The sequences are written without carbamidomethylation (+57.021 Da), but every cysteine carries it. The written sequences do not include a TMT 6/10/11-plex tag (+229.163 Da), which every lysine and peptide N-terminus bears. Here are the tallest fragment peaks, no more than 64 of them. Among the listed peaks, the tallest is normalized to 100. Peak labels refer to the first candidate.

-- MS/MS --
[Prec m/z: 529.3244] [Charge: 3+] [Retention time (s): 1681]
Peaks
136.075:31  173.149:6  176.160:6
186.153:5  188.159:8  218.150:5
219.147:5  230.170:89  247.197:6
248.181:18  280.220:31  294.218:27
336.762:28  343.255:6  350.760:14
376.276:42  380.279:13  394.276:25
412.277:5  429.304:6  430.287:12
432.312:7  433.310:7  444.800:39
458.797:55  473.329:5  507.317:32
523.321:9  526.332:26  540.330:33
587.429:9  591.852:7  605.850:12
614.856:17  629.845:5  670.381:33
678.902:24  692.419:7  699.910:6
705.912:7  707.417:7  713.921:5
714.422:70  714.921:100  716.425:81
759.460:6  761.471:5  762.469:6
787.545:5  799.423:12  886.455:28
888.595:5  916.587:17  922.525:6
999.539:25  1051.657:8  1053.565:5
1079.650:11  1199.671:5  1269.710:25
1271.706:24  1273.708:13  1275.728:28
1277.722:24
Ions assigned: immonium Y at 136.08, intact tag at 230.17, b1^2 at 294.22, b2^2 at 350.76, y1 at 376.28, b3^2 at 394.28, b4^2 at 458.80, y2 at 507.32, precursor-18^3 at 523.32, b5^2 at 540.33, b1 at 587.43, b6^2 at 605.85, y3 at 670.38, b3 at 787.55, y4 at 799.42, y5 at 886.46, a4 at 888.60, b4 at 916.59, y6 at 999.54, a5 at 1051.66, b5 at 1079.65
Candidates, best first:
* KLSEYMK | near certain, 99%
Modified residues: only the fixed ones | Precursor mass error: -0.3 ppm | Share of listed intensity explained: 42% | Backbone bonds with an ion: 6 of 6 | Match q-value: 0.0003 | Order not shown by the fragments: none

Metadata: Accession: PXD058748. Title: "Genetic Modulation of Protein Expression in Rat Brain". The sample comes from Rattus norvegicus. Conditions of this sample: material: whole brain. Cleaved with trypsin. Instrument used: Orbitrap Fusion. Fragmentation used: HCD.